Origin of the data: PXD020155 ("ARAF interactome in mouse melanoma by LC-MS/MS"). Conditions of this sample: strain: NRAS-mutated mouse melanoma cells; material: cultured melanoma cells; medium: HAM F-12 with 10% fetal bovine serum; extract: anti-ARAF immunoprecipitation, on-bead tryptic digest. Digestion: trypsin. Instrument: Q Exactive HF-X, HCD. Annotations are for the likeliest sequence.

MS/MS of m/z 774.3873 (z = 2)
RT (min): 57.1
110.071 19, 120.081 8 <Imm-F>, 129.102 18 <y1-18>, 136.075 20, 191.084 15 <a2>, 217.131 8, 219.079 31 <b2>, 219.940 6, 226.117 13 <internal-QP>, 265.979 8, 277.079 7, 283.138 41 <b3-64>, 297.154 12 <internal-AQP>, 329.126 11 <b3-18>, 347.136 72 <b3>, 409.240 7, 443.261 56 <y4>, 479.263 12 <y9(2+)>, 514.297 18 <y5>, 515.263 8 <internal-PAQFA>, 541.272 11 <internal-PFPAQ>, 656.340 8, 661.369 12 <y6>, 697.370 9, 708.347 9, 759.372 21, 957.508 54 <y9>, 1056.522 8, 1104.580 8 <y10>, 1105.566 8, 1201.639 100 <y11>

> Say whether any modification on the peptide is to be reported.
Yes, namely oxidation on M1.

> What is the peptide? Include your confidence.
M(ox)AQPFPAQFAPQAK
Confidence: 99%

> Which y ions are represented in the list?
y4, y5, y6, y9, y10 and y11.

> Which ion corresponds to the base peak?
That's y11 at m/z 1201.639, in other words the last 11 residues (PFPAQFAPQAK), charge 1+.

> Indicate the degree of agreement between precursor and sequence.
Expected m/z 774.3874; deviation -0.1 ppm.

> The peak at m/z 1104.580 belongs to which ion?
m/z 1104.580, ion y10, the last 10 residues (FPAQFAPQAK), charge 1+.